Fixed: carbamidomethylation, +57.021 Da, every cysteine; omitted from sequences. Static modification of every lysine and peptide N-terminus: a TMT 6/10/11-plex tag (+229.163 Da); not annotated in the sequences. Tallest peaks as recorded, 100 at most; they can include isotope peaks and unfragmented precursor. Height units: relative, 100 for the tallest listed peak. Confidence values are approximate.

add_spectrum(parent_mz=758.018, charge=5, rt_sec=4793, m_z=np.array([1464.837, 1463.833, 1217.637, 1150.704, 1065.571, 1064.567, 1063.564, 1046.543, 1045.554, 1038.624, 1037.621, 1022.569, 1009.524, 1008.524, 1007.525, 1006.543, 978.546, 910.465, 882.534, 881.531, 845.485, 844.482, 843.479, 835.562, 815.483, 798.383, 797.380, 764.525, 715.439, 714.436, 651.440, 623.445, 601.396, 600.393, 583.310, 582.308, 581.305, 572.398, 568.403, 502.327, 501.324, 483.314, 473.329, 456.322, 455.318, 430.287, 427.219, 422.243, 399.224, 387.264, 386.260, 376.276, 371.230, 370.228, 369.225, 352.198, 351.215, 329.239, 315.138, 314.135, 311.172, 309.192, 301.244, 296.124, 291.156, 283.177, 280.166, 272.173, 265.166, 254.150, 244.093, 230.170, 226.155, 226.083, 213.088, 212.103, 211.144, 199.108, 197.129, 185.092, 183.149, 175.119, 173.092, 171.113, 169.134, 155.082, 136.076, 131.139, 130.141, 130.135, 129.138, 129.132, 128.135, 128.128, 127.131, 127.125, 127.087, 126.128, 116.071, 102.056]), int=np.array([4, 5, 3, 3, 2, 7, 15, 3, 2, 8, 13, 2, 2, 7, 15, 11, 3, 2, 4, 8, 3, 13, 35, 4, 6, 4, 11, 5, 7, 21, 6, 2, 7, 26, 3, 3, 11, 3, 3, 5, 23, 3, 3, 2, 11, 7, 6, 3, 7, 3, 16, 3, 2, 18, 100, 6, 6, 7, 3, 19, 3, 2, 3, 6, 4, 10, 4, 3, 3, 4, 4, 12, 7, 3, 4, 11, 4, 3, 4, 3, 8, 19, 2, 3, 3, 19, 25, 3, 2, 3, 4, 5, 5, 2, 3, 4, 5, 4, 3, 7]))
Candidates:
  VTAVNEYGPGVPTDIPKPVLASDPLSEPDPPR | 99%
Modifications: only the fixed ones
Molecular formula: C165[13C]8H275N39[15N]2O53
Calculated monoisotopic mass: 3785.0293 Da
Matched intensity: 88%
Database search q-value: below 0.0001
Precursor neutral mass: 3785.054 Da
Order taken from the database: P9-G10, V11-I15, P16-D23, S26-E27, P28-D29
Fragment ions: y_3 369.225, b_6 843.479, b_4 600.393, immonium Y 136.076, b_3 501.324, b_5 714.436, y_1 175.119, internal PTD 314.135, internal GP 155.082, y_3 13C 370.228, y_9 1007.525, b_8 1063.564, b_6 13C 844.482, whole tag 230.170, y_5 581.305, b_7 1006.543, internal PK 455.318, y_7 797.380, internal GPG 212.103, internal PTDIPK 881.531, internal IP-28 183.149, b_5 13C 715.439, b_8 13C 1064.567, immonium E 102.056, b_1 329.239, y_9 13C 1008.524, b_2 430.287, b_4 13C 601.396, a_6 815.483, internal PKPV 651.440, internal PTDI 427.219, y_3-17 352.198, internal PTD-18 296.124, y_3-18 351.215, internal GP-28 127.087, internal PKPVL 764.525, b_3 13C 502.327, reporter 128.135, reporter 129.132, y_7 13C 798.383, internal NE 244.093, internal PKPVLA 835.562, internal VP 197.129, reporter 127.125, internal PGV 254.150, internal IP 211.144, internal DP 213.088, y_5^2 291.156, reporter 129.138, internal PTDIPK 13C 882.534, reporter 126.128, b_10 1217.637, internal VP-28 169.134, reporter 131.139, y_2 272.173, internal IPK 568.403, reporter 130.135, b_8-17 1046.543, internal PVLASD 583.310, b_6 13C2 845.485, a_3 473.329, a_7 978.546, y_5 13C 582.308, reporter 127.131, internal NE-18 226.083, a_4 572.398, internal DP-28 185.092, internal PTD 13C 315.138, internal PT 199.108, b_3-18 483.314, internal AV 171.113, a_1 301.244, internal GPGV 311.172, b_8-18 1045.554, y_9 13C2 1009.524, reporter 128.128, internal TA 173.092, b_8 13C2 1065.571, reporter 130.141, internal PK 13C 456.322, y_8 910.465, internal VLAS 371.230, y_17^2 1022.569

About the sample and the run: Sampled organism(s): Mus musculus. The sample: material: skeletal muscle. Enzyme: trypsin. Data acquired on Q Exactive HF.